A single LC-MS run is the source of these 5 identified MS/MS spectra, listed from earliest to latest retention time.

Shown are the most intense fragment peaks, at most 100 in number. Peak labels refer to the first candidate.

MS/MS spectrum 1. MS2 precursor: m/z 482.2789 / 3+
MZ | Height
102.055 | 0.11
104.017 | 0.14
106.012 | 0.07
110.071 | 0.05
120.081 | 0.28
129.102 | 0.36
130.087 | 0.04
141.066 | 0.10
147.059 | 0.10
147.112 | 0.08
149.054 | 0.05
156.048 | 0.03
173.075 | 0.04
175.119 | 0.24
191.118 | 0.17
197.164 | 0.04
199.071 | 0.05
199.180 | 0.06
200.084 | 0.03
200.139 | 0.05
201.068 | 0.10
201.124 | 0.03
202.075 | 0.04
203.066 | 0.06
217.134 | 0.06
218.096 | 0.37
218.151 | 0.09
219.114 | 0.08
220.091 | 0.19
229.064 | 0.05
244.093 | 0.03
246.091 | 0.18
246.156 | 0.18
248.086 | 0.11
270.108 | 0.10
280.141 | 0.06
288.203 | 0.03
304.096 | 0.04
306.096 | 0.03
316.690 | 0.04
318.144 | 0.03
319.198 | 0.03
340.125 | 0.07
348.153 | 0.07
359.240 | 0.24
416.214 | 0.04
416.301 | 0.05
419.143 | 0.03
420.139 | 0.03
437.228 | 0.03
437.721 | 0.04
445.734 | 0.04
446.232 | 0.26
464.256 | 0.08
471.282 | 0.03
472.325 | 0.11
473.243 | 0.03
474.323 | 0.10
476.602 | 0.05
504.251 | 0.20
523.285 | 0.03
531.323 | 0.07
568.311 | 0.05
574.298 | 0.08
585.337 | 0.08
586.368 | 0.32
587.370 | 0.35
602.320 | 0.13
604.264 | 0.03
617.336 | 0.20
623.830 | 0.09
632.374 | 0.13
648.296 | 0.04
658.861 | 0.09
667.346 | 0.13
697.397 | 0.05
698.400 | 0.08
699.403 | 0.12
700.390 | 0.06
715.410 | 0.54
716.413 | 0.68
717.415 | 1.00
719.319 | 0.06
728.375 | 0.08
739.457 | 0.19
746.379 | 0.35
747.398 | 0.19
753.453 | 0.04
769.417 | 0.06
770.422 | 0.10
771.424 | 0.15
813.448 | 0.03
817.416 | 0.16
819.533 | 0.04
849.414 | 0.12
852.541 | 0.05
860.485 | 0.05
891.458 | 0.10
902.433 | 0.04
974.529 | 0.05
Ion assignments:
m/z 175.119: y1
m/z 288.203: y2
m/z 416.301: y3
m/z 531.323: y4
m/z 632.374: y5
m/z 316.690: y5^2
m/z 747.398: y6
m/z 860.485: y7
m/z 974.529: y8
m/z 523.285: y9^2
m/z 602.320: y11^2
m/z 658.861: y12^2
m/z 585.337: b6
m/z 813.448: b8
m/z 200.139: y3-NH3^2
m/z 568.311: b6-NH3
m/z 476.602: p-NH3^3
Shortlist: {"KLGTANLDTDKIR": "fairly confident"}
Formula: C61H109N19O21 | Share of listed intensity explained: 12%
Probable second peptide in the scan: FAELSQNR [z=2] - b2 219.114, b3 348.153, y4 504.251, y5 617.336, y6 746.379, y7 817.416

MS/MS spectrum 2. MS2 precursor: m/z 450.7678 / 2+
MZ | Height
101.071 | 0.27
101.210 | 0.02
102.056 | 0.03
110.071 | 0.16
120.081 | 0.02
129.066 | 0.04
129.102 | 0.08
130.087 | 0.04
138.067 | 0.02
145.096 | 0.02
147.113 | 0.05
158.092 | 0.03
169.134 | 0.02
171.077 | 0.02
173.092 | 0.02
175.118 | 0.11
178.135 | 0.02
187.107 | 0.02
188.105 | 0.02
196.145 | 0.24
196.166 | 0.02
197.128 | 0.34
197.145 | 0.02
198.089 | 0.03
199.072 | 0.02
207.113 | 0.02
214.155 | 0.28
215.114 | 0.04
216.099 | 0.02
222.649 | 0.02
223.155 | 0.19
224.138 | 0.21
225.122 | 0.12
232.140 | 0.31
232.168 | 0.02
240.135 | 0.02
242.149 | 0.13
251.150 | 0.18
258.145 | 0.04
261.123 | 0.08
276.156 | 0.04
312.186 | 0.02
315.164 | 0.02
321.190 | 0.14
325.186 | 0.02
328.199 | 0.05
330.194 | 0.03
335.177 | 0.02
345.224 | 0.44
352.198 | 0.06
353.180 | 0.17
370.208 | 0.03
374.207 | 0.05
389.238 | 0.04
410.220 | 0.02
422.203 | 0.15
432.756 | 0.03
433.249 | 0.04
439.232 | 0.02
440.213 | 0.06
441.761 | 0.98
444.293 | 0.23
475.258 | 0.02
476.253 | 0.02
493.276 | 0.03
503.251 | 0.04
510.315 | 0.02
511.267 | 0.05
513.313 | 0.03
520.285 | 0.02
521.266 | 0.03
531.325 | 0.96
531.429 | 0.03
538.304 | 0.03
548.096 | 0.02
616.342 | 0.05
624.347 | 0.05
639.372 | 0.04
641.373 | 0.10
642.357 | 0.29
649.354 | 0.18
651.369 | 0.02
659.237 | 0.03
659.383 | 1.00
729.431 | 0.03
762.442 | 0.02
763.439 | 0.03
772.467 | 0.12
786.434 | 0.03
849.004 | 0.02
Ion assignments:
m/z 175.118: y1
m/z 232.140: y2
m/z 345.224: y3
m/z 444.293: y4
m/z 222.649: y4^2
m/z 531.325: y5
m/z 659.383: y6
m/z 330.194: y6^2
m/z 772.467: y7
m/z 242.149: b2
m/z 370.208: b3
m/z 158.092: y1-NH3
m/z 215.114: y2-NH3
m/z 328.199: y3-NH3
m/z 513.313: y5-H2O
m/z 641.373: y6-H2O
m/z 642.357: y6-NH3
m/z 321.190: y6-H2O^2
m/z 224.138: b2-H2O
m/z 225.122: b2-NH3
m/z 352.198: b3-H2O
m/z 353.180: b3-NH3
m/z 439.232: b4-H2O
m/z 440.213: b4-NH3
m/z 101.071: a1
m/z 214.155: a2
m/z 441.761: p-H2O^2
m/z 187.107: SV internal
m/z 198.089: QS-H2O internal
m/z 216.099: QS internal
m/z 315.164: QSV internal
Shortlist: {"QLQSVIGR": "confident"}
Formula: C38H69N13O12 | Share of listed intensity explained: 68%
Probable second peptide in the scan: HLPYIEK [z=2] - y1 147.113, b2 251.150, y2 276.156, y3 389.238, b4 511.267, b5 624.347, y5 649.354, y6 762.442

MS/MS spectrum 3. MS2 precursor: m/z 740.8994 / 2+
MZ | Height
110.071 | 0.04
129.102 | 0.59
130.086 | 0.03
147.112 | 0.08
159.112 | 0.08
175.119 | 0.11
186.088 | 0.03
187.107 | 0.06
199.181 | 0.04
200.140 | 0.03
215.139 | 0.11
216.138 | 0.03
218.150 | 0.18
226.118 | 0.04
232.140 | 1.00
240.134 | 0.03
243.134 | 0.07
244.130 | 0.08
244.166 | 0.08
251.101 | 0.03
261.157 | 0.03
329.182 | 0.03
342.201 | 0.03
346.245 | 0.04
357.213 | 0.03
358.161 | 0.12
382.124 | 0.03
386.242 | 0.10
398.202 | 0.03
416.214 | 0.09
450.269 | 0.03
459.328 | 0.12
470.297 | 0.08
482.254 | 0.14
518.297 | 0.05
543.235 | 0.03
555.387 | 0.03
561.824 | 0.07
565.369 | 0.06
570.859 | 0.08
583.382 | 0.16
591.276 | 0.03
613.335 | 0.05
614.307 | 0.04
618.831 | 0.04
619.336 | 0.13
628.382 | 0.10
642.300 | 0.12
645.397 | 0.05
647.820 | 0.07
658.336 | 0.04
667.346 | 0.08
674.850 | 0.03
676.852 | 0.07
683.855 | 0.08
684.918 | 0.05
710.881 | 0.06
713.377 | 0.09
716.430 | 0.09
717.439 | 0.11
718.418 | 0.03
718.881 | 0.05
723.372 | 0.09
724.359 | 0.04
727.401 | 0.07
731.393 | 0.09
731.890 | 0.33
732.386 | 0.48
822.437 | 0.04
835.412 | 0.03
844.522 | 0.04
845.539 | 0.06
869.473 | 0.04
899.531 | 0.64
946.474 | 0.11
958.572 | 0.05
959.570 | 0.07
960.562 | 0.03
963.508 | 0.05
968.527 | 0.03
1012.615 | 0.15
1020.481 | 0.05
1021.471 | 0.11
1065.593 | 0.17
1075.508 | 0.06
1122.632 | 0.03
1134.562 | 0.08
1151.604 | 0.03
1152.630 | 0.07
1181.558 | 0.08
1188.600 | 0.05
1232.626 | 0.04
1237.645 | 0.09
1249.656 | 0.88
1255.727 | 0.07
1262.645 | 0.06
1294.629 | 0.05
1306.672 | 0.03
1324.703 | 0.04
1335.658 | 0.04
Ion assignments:
m/z 175.119: y1
m/z 232.140: y2
m/z 963.508: y8
m/z 482.254: y8^2
m/z 676.852: y11^2
m/z 518.297: b4
m/z 1249.656: b10
m/z 1306.672: b11
m/z 946.474: y8-NH3
m/z 1075.508: y9-NH3
m/z 1188.600: y10-NH3
m/z 1335.658: y11-NH3
m/z 1232.626: b10-NH3
m/z 731.890: p-H2O^2
m/z 732.386: p-NH3^2
Shortlist: {"KFIEPYRVTDGR": "fairly confident"}
Formula: C67H105N19O19 | Share of listed intensity explained: 34%
Probable second peptide in the scan: LLDKLPEIKKER [z=2] - b3 342.201, b4 470.297, b5 583.382, y7 899.531, y8 1012.615

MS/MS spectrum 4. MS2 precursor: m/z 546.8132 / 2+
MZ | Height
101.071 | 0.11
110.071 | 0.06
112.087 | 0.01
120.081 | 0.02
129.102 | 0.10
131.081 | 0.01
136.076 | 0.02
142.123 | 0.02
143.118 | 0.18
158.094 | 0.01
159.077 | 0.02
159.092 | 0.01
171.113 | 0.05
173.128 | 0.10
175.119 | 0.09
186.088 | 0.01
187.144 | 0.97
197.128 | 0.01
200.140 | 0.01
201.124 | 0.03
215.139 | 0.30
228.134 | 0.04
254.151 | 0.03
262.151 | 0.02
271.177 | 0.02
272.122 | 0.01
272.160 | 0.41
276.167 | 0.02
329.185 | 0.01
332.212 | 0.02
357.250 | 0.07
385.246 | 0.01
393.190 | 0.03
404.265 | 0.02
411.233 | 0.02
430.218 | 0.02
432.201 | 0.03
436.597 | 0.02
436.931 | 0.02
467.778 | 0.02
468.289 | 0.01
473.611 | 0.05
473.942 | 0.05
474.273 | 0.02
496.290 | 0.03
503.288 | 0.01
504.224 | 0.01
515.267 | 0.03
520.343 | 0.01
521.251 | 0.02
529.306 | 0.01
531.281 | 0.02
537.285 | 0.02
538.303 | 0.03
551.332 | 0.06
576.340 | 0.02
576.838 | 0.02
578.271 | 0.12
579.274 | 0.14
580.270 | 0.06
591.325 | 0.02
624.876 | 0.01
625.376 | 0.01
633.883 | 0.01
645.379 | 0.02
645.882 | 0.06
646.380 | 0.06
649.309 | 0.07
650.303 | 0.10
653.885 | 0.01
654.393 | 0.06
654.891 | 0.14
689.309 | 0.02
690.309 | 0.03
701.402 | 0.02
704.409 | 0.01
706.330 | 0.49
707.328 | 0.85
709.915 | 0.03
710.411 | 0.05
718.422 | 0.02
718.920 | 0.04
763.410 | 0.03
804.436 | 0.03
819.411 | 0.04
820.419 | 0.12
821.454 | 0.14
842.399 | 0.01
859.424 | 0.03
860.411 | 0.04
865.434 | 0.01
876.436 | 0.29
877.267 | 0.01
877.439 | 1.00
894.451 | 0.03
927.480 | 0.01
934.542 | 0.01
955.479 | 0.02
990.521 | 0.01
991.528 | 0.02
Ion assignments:
m/z 175.119: y1
m/z 276.167: y2
m/z 404.265: y3
m/z 551.332: y4
m/z 821.454: y7
m/z 411.233: y7^2
m/z 934.542: y8
m/z 467.778: y8^2
m/z 496.290: y9^2
m/z 159.077: b2
m/z 272.160: b3
m/z 158.094: y1-NH3
m/z 804.436: y7-NH3
m/z 254.151: b3-H2O
m/z 131.081: a2
m/z 538.303: p-NH3^2
m/z 112.087: imm(R-NH3)
m/z 120.081: imm(F)
Shortlist: {"TGLNGVFKTR": "fairly confident"}
Formula: C48H81N15O14 | Share of listed intensity explained: 13%
Probable second peptide in the scan: TLGIGAGQMSR [z=2] - b2 215.139, y2 262.151, b4 385.246, y3 393.190, y4 521.251, y5 578.271, y6 649.309, y7 706.330, y8 819.411, y9 876.436

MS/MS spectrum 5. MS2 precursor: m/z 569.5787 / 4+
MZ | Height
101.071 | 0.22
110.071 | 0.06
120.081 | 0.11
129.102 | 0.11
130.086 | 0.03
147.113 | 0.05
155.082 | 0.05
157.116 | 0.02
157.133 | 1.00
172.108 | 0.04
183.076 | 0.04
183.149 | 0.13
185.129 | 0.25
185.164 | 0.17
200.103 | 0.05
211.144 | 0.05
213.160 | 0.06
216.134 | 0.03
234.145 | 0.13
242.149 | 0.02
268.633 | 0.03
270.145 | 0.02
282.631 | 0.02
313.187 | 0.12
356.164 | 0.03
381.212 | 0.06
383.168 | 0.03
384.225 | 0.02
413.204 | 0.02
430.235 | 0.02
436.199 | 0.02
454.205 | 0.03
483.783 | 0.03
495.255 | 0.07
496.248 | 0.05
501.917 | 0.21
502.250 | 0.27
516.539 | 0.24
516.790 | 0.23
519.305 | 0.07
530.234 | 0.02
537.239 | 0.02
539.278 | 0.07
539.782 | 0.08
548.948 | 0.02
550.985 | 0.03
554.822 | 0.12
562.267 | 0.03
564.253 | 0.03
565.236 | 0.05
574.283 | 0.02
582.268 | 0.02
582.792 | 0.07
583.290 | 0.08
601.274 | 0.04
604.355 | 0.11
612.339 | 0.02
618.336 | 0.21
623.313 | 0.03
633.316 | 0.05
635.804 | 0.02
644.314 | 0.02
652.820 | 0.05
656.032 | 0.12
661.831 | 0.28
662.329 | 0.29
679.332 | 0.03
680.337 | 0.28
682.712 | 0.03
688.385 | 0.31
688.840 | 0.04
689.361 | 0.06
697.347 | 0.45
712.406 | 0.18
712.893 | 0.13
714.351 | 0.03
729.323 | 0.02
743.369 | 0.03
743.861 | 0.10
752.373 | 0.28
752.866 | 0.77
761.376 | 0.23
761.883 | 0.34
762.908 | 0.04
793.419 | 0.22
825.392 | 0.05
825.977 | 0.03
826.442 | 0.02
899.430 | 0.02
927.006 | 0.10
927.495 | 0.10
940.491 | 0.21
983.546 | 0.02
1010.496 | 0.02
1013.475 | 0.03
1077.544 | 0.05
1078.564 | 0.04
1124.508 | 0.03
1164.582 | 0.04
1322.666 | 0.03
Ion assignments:
m/z 483.783: y9^2
m/z 519.305: y10^2
m/z 554.822: y11^2
m/z 604.355: y12^2
m/z 825.977: y16^2
m/z 550.985: y16^3
m/z 927.006: y18^2
m/z 618.336: y18^3
m/z 983.546: y19^2
m/z 656.032: y19^3
m/z 688.385: y20^3
m/z 516.539: y20^4
m/z 213.160: b2
m/z 185.164: a2
m/z 110.071: imm(H)
m/z 516.790: y20^4 M+1
Shortlist: {"VLPISDKVTDVAAAHRTALAAR": "fairly confident"}
Formula: C99H171N31O30 | Share of listed intensity explained: 18%
Probable second peptide in the scan: AIQAGTSHFLGQNFSK [z=3] - y1 147.113, b2 185.129, y2 234.145, b3 313.187, y3 381.212, b4 384.225, y4 495.255, y5 623.313, y6 680.337, y7 793.419, y8 940.491, y9 1077.544, y10 1164.582

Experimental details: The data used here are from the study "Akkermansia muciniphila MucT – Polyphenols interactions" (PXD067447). The sample was taken from Akkermansia muciniphila ATCC BAA-835. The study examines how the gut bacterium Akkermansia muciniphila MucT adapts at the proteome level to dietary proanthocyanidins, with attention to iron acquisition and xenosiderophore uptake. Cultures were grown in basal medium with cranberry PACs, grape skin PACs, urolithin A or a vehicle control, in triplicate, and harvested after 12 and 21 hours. Sample details: strain: MucT (ATCC BAA-835); material: cells; medium: basal medium; treatment: vehicle control; time: 21 h. Digestion protease: trypsin. MS instrument: Orbitrap Exploris 480 | fragmentation: HCD.